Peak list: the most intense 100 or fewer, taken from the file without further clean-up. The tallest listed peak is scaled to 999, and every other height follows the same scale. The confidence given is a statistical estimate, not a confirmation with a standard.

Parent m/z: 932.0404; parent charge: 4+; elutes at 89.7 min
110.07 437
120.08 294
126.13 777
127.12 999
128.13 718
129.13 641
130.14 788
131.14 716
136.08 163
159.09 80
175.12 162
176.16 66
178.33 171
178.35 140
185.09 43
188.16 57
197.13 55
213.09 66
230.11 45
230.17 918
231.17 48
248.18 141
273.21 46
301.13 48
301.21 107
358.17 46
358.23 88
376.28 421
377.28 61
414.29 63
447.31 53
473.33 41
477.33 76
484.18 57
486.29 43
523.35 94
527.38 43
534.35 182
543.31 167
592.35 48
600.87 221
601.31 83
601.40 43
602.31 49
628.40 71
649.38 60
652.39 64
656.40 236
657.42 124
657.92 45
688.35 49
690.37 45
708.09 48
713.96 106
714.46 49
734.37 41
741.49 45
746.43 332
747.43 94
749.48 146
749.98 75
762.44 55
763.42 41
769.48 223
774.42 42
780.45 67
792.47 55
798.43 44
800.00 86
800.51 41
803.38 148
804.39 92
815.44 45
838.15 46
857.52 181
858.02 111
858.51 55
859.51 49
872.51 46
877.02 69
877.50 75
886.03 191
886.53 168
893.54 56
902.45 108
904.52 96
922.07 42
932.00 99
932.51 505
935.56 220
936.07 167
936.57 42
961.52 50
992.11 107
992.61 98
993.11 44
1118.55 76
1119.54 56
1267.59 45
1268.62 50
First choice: (+229.16)-AIISNK(+229.16)DILATN(+0.98)GVIHYIDELLIPDSAK(+229.16)
How sure: 0.98
Not ruled out: none
Modifications: a TMT 6/10/11-plex tag on the N-terminus, a TMT 6/10/11-plex tag on K6, deamidation on N12 and a TMT 6/10/11-plex tag on K28; Elemental formula: C161[13C]12H285N36[15N]3O50; Theoretical neutral mass: 3724.1271 Da; Error: +1.4 ppm; Intensity explained: 66%; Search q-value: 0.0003; Protein match: Transforming growth factor-beta-induced protein ig-h3 (TGFBI, Q15582); Stretches of unproven order: S4-D7, H16-I23
Fragment ions:
m/z 127.12: reporter
m/z 230.17: intact tag
m/z 130.14: reporter
m/z 126.13: reporter
m/z 128.13: reporter
m/z 131.14: reporter
m/z 129.13: reporter
m/z 110.07: Imm-H
m/z 376.28: y1
m/z 746.43: y5
m/z 600.87: b7^2
m/z 935.56: b14^2
m/z 886.03: b13^2
m/z 534.35: y3
m/z 857.52: b12^2
m/z 886.53: b13^2 iso1
m/z 936.07: b14^2 iso1
m/z 136.08: Imm-Y
m/z 749.48: b10^2
m/z 657.42: b8^2
m/z 858.02: b12^2 iso1
m/z 992.11: b15^2
m/z 301.21: b1
m/z 713.96: b9^2
m/z 992.61: b15^2 iso1
m/z 747.43: y5 iso1
m/z 800.00: b11^2
m/z 877.50: b13-NH3^2
m/z 877.02: b13-H2O^2
m/z 414.29: b2
m/z 377.28: y1 iso1
m/z 649.38: y4
m/z 447.31: y2
m/z 714.46: b9^2 iso1
m/z 231.17: intact tag iso1
m/z 273.21: a1
m/z 657.92: b8^2 iso1
m/z 993.11: b15^2 iso2
m/z 527.38: b3
m/z 936.57: b14^2 iso2
m/z 800.51: b11^2 iso1

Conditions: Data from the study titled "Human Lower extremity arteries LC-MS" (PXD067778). Derived from Homo sapiens. Sample details: material: lower extremity artery. The enzyme used for digestion was trypsin. Precursors were fragmented using HCD; instrument: TripleTOF 5600.